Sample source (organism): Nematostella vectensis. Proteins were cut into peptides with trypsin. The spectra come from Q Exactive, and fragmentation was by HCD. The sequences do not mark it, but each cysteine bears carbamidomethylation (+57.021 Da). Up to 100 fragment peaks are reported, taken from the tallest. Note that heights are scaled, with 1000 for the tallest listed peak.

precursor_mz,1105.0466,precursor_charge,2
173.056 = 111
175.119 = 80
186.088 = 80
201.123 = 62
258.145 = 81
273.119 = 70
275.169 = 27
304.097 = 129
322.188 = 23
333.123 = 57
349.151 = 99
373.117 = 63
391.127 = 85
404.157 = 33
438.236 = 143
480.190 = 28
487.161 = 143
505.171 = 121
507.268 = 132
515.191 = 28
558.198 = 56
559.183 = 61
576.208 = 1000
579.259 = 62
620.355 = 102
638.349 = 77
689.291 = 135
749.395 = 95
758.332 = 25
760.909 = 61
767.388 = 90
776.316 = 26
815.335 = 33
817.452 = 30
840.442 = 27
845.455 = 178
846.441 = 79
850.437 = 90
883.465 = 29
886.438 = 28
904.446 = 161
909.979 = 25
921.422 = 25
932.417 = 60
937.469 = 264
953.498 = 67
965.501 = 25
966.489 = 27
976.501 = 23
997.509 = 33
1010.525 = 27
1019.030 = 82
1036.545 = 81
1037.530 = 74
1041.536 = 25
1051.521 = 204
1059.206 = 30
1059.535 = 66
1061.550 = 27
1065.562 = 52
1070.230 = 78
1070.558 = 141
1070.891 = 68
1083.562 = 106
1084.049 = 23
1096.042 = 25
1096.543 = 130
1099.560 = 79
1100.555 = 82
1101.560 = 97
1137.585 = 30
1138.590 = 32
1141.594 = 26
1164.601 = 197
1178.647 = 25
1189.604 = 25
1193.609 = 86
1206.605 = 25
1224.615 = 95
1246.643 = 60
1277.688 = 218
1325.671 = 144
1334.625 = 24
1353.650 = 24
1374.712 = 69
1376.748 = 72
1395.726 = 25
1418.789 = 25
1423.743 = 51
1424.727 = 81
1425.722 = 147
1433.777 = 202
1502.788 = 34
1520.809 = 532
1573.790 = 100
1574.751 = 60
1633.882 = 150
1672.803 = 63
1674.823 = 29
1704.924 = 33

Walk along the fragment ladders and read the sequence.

The precursor ion (m/z 1105.0466, charge 2+) has a neutral mass of 2208.079 Da.

y ions in order from the C-terminus, measured from water plus a proton (19.018):
y2 275.169: +256.151 = perhaps K + Q (order unknown)
y3 438.236: +163.067 = Y
y5 638.349: +200.113 = perhaps L/I + S, or T + V (order unknown)
y6 767.388: +129.039 = E
y7 904.446: +137.058 = H
y8 1051.521: +147.075 = F
y9 1164.601: +113.080 = L/I
y10 1277.688: +113.087 = L/I
y11 1376.748: +99.060 = V
y12 1433.777: +57.029 = G
y13 1520.809: +87.032 = S
y14 1633.882: +113.073 = L/I
y15 1704.924: +71.042 = A
Remainder from the last y ion to MH+: 504.16 = an unresolved gap

The b series goes from the N-terminus, and its starting value is a proton (1.007):
b(n) 173.056: +172.049 = perhaps D + G (order unknown)
b(n) 304.097: +131.041 = M
b(n) 391.127: +87.030 = S
b(n) 505.171: +114.044 = N
b(n) 576.208: +71.037 = A
b(n) 689.291: +113.083 = L/I
b(n) 776.316: +87.025 = S
b(n) 932.417: +156.101 = perhaps R, or G + V (order unknown)
b(n) 1672.803: +740.386 = an unresolved gap

b 1672.803 plus y 638.349 differs from the neutral mass plus two protons by 101.06 = T
b 1672.803 plus y 438.236 differs from the neutral mass plus two protons by 99.05 = V

Putting the steps together: [172.049 Da]MSNALSGVLLFHETVY[256.151 Da]. This is not a full sequence. I and L are not distinguished.

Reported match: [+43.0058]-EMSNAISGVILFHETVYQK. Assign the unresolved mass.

172.049 Da is [+43.0058]-E, whose residues add up to 172.048.
256.151 Da is QK, whose residues add up to 256.154.
Peptide mass: 2208.089 Da (calculated).

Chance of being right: 0.90
Assignments:
- 173.056: b1
- 186.088: int(NA)
- 201.123: int(IS)
- 258.145: y2-NH3
- 273.119: int(SNA)
- 275.169: y2
- 304.097: b2
- 333.123: int(MSN)
- 373.117: b3-H2O
- 391.127: b3
- 404.157: int(MSNA)
- 438.236: y3
- 487.161: b4-H2O
- 505.171: b4
- 558.198: b5-H2O
- 559.183: b5-NH3
- 576.208: b5
- 638.349: y5
- 689.291: b6
- 760.909: y13^2
- 767.388: y6
- 776.316: b7
- 815.335: b8-H2O
- 817.452: y14^2
- 886.438: b16^2
- 904.446: y7
- 909.979: y16^2
- 932.417: b9
- 953.498: y17^2
- 1010.525: y18-NH3^2
- 1019.030: y18^2
- 1051.521: y8
- 1096.042: precursor-H2O^2
- 1096.543: precursor-NH3^2
- 1164.601: y9
- 1277.688: y10
- 1376.748: y11
- 1433.777: y12
- 1502.788: y13-H2O
- 1520.809: y13
- 1633.882: y14
- 1672.803: b15
- 1704.924: y15